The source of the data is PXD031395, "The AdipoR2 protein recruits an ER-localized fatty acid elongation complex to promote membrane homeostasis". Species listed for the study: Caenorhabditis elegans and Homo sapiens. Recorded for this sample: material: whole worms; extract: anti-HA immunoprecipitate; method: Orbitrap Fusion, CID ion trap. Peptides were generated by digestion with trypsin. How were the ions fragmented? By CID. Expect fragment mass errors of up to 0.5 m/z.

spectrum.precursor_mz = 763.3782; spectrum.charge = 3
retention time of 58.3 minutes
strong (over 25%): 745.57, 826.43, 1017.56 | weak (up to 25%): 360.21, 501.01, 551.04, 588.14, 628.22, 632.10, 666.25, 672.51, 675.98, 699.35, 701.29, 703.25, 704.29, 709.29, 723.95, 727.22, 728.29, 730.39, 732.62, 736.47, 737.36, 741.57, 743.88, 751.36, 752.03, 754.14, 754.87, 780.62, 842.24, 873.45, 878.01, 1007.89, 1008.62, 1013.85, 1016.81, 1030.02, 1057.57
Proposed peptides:
1) GVVPM[Oxidation]AGTIGEGTTQGLDDLNAR	0.90
Modifications: oxidation on M5
Formula: C94H158N28O36S
Monoisotopic mass: 2287.1114 Da
Precursor error: +0.6 ppm
Matched intensity: 24%
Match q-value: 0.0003
Measured neutral mass: 2287.113 Da
Order taken from the database: G1-V3, P4-G7, G10-Q15, G16-L17, D19-L20, N21-R23
Interpreted peaks: 360.21 is y3; 588.14 is y5; 628.22 is b7; 699.35 is b15-H2O^2; 701.29 is a8; 703.25 is y6; 704.29 is y6 isotope; 723.95 is y14^2; 780.62 is y15^2; 873.45 is y8; 1016.81 is y20^2